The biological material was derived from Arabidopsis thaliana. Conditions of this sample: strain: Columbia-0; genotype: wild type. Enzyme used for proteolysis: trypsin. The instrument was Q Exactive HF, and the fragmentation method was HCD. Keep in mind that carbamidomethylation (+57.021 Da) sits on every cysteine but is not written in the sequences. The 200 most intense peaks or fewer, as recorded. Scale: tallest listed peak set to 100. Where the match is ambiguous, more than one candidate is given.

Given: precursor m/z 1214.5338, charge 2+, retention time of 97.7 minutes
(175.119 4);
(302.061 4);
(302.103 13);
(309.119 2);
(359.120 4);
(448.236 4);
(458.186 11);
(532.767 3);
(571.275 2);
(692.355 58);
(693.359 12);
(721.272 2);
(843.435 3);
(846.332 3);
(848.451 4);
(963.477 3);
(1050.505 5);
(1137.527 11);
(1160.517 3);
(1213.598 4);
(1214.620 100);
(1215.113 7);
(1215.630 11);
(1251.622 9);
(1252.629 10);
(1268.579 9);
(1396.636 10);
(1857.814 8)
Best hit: DGADVIDCSVQMSSDGVPFCLR, 0.99
Modifications: only the fixed ones | Monoisotopic mass: 2427.0505 Da | Mass error: +1.1 ppm | Explained intensity: 46% | Bonds covered: 13 of 21 | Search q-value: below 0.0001 | Stretches of unproven order: D1-D4, D7-C8, S9-V10, G16-V17, P18-F19, C20-L21
Labelled peaks: 175.119 -> y1 | 448.236 -> y3 | 692.355 -> y5 | 848.451 -> y7 | 963.477 -> y8 | 1050.505 -> y9 | 1137.527 -> y10 | 1268.579 -> y11 | 1396.636 -> y12 | 1857.814 -> y16 | 359.120 -> b4 | 458.186 -> b5 | 571.275 -> b6 | 846.332 -> b8 | 693.359 -> y5 iso1